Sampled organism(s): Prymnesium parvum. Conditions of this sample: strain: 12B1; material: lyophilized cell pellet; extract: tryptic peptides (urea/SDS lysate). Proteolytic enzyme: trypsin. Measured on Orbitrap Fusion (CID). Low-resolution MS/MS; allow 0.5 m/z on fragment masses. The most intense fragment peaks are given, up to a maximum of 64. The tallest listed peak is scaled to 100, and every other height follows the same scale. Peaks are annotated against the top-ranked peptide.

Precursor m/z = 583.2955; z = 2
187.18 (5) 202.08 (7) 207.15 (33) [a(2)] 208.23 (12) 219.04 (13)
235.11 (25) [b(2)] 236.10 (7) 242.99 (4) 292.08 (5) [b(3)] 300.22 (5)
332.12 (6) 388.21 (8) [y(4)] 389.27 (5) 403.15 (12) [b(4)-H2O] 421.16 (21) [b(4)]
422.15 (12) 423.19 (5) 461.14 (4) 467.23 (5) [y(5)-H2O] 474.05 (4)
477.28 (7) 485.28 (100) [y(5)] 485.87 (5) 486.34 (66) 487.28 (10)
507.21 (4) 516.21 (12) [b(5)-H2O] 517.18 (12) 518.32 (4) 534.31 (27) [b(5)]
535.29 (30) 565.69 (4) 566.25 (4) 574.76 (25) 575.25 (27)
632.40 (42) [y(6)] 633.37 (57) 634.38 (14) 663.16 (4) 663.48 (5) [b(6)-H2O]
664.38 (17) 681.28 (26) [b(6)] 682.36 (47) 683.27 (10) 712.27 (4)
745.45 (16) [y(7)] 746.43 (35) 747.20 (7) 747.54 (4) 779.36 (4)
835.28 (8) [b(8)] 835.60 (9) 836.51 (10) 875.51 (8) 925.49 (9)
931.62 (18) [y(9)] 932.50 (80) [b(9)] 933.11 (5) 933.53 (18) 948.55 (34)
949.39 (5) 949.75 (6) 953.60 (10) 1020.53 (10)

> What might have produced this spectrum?
SFGELFPGPSK - 0.99

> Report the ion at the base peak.
m/z 485.28: y(5), the last 5 residues (PGPSK), charge 1+.

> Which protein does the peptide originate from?
Magnesium-protoporphyrin IX methyltransferase C-terminal domain-containing protein (AB1Y20_005546, A0AB34J4K5), residues 220 to 230.

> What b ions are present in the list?
b2, b3, b4, b5, b6, b8 and b9.